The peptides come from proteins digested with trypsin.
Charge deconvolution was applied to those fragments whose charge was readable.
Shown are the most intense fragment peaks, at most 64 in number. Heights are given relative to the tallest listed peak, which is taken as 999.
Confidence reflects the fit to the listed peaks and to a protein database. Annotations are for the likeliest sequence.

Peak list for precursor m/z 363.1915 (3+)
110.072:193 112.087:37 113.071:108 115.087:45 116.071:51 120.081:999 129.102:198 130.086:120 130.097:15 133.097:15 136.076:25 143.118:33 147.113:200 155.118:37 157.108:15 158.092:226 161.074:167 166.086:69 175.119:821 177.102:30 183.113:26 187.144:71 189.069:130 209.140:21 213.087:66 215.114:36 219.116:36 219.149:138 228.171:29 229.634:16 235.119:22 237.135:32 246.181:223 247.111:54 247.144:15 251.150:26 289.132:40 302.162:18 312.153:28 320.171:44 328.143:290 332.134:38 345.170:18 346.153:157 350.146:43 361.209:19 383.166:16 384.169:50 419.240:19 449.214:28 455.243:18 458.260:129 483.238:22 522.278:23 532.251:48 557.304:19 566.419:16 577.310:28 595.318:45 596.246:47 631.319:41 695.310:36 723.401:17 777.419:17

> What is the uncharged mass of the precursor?
1086.553 Da [(m/z − 1.00728) × 3].

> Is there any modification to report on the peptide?
Yes (oxidation on M3).

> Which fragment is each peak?
147.113 y1 | 246.181 y2 | 361.209 y3 | 458.260 y4 | 229.634 y4^2 | 595.318 y5 | 247.144 b2 | 129.102 y1-H2O | 130.086 y1-NH3 | 228.171 y2-H2O | 577.310 y5-H2O | 219.149 a2 | 312.153 int. PDV | 350.146 int. HPD | 384.169 int. M(ox)VH | 449.214 int. VHPD | 483.238 int. VM(ox)VH | 110.072 Imm-H | 120.081 Imm-F

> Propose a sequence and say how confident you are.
{"FVM(ox)VHPDVK": "99%"}

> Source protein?
SFRICE_004435 (SFRICE_004435, A0A2H1VMH2, Spodoptera frugiperda), residues 204 to 212 (other genes whose proteins hold it: 2).

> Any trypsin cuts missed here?
Missed cleavages: none.

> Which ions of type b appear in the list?
b2.